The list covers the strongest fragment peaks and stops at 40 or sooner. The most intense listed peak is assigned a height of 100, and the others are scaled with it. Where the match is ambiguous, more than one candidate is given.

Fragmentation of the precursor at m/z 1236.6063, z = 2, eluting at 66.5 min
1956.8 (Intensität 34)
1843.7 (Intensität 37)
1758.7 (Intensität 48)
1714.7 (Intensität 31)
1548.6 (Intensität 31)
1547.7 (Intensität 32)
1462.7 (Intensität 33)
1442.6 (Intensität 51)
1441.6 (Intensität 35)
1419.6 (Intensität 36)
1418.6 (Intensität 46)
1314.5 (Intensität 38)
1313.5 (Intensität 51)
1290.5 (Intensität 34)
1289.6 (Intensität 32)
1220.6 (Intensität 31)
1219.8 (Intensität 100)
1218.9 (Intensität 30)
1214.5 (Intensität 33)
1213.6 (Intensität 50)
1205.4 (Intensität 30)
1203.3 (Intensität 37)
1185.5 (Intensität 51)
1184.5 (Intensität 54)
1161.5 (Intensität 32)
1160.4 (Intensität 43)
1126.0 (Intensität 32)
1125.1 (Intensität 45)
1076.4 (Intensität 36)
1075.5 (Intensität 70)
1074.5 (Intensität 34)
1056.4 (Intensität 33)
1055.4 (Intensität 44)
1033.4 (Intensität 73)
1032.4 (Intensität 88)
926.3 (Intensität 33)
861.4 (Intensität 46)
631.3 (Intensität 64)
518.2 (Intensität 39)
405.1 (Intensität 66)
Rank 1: [+57.0215]-LGVLFQPDSFVHGNSGAGNNWAK (20%); alternatively LGVLFQPDSFVH[+57.0215]GNSGAGNNWAK (15%); alternatively anything else (65%)
Precursor neutral mass: 2471.198 Da
Labelled peaks (first sequence):
y4 518.2
y11 1075.5
y11 isotope 1076.4

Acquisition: Proteins were cut into peptides with trypsin. Precursor fragmentation: CID. Expect fragment mass errors of up to 0.5 m/z.